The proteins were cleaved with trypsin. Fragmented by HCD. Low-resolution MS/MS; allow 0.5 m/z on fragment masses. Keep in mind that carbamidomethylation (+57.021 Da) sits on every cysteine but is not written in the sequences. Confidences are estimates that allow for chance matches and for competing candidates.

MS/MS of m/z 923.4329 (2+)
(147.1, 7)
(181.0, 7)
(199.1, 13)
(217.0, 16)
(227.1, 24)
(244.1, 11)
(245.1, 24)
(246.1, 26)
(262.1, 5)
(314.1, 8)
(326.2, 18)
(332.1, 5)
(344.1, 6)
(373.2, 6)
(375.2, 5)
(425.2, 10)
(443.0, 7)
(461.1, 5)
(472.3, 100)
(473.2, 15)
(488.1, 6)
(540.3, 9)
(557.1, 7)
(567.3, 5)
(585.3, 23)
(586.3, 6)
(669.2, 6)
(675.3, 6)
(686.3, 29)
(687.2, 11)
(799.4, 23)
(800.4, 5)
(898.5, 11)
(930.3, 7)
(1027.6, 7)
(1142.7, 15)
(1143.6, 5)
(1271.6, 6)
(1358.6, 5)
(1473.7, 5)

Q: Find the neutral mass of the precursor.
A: With 1.00728 as the proton mass, (m/z − 1.00728) × 2 = 1844.851 Da.

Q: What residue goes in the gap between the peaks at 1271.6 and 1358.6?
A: The gap is 87.0, which matches serine (S), residue mass 87.0.

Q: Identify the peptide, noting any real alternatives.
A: DEQDSEDEVLTLPEVK, 99%

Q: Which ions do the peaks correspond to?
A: 147.1 y1, 217.0 a2, 227.1 b2-H2O, 245.1 b2, 246.1 y2, 373.2 b3, 375.2 y3, 472.3 y4, 473.2 y4 M+1, 488.1 b4, 557.1 b5-H2O, 567.3 y5-H2O, 585.3 y5, 586.3 y5 M+1, 686.3 y6, 799.4 y7, 800.4 y7 M+1, 898.5 y8, 930.3 b8-H2O, 1027.6 y9, 1142.7 y10, 1143.6 y10 M+1, 1271.6 y11, 1358.6 y12, 1473.7 y13

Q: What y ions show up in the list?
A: y1, y2, y3, y4, y5, y6, y7, y8, y9, y10, y11, y12 and y13.

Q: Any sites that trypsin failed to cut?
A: Missed cleavages: none.